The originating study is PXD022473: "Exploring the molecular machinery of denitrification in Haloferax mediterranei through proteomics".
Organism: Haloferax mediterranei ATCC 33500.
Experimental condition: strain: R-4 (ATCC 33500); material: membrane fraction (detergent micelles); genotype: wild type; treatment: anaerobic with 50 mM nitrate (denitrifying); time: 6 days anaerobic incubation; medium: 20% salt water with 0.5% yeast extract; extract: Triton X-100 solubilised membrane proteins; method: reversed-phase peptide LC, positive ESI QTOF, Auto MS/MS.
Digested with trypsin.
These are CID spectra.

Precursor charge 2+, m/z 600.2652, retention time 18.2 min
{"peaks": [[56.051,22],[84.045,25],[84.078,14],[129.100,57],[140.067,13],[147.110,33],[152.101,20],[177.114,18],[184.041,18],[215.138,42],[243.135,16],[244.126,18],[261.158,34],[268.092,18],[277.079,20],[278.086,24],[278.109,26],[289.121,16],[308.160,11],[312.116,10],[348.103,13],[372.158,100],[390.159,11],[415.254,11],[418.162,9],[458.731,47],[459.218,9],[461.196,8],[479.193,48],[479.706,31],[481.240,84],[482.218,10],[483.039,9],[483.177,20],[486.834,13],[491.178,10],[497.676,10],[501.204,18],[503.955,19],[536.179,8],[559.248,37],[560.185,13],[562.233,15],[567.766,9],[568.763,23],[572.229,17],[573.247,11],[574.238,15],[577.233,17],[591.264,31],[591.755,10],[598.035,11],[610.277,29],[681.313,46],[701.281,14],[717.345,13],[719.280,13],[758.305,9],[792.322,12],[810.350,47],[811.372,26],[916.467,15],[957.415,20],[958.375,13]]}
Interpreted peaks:
* 147.110 = y1 +K
* 261.158 = y2 +N
* 481.240 = y4 +GY
* 610.277 = y5 +E
* 681.313 = y6 +A
* 810.350 = y7 +E
* 957.415 = y8 +M(ox)
* 479.193 = y8^2
* 243.135 = b2 +EI
* 719.280 = b6
* 244.126 = y2-NH3
* 372.158 = b3-H2O
* 501.204 = b4-H2O
* 572.229 = b5-H2O
* 701.281 = b6-H2O
* 758.305 = b7-H2O
* 215.138 = a2
* 591.264 = p-H2O^2
* 591.755 = p-NH3^2
* 84.045 = immonium E-H2O
Peptide: EIM(ox)EAEGYNK
Estimated confidence: 99%
Other contenders: none close
Modified residues: oxidation on M3; Theoretical neutral mass: 1198.5176 Da; Intensity explained: 46%; Cleavages seen: 7 of 9; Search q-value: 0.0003; From protein: ABC transporter substrate-binding protein (dppA, I3R0P6); Protein positions: 424-433; Organism: Haloferax mediterranei